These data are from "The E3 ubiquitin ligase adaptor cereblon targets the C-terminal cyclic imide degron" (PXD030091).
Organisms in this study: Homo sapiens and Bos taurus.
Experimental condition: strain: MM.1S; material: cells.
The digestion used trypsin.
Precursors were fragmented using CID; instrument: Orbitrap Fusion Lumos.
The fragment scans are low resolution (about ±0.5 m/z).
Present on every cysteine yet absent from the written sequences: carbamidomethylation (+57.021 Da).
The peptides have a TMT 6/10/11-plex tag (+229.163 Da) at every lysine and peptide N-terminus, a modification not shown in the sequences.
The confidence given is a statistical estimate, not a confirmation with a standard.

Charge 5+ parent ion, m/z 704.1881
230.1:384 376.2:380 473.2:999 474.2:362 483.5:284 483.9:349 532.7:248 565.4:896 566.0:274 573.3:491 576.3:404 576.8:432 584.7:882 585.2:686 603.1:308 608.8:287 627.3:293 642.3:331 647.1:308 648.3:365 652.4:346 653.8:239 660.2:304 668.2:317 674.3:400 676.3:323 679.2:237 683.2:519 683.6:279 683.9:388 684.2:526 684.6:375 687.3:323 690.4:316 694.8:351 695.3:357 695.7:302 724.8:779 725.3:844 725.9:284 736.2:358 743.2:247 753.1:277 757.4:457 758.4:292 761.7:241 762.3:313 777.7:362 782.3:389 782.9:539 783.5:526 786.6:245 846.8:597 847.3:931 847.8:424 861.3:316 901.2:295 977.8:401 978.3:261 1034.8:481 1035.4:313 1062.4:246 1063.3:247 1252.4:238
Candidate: QKPQEVPQENGMEDPSISFSKPK
Confidence: 99%
Could also be: n/a
Elemental formula: C144[13C]16H258N34[15N]4O47S; Theoretical neutral mass: 3515.9105 Da; Precursor error: -1.8 ppm; Backbone bonds with an ion: 7 of 22; Source protein: Nucleolar protein 56 (NOP56, O00567)
Identified fragments:
230.1 384 ?
376.2 380 y1
473.2 999 y2
474.2 362 y2 iso1
483.5 284 ?
483.9 349 ?
532.7 248 y5 2+
565.4 896 ?
566.0 274 ?
573.3 491 ?
576.3 404 ?
576.8 432 ?
584.7 882 ?
585.2 686 ?
603.1 308 ?
608.8 287 y12 3+
627.3 293 ?
642.3 331 ?
647.1 308 ?
648.3 365 ?
652.4 346 ?
653.8 239 ?
660.2 304 ?
668.2 317 ?
674.3 400 ?
676.3 323 ?
679.2 237 ?
683.2 519 ?
683.6 279 ?
683.9 388 ?
684.2 526 ?
684.6 375 ?
687.3 323 ?
690.4 316 ?
694.8 351 ?
695.3 357 ?
695.7 302 ?
724.8 779 ?
725.3 844 ?
725.9 284 ?
736.2 358 ?
743.2 247 ?
753.1 277 b9-H2O 2+
757.4 457 ?
758.4 292 ?
761.7 241 ?
762.3 313 ?
777.7 362 ?
782.3 389 ?
782.9 539 ?
783.5 526 ?
786.6 245 ?
846.8 597 ?
847.3 931 y11 2+ or b11 2+
847.8 424 ?
861.3 316 ?
901.2 295 ?
977.8 401 b13 2+
978.3 261 ?
1034.8 481 ?
1035.4 313 b14 2+
1062.4 246 y15 2+
1063.3 247 ?
1252.4 238 ?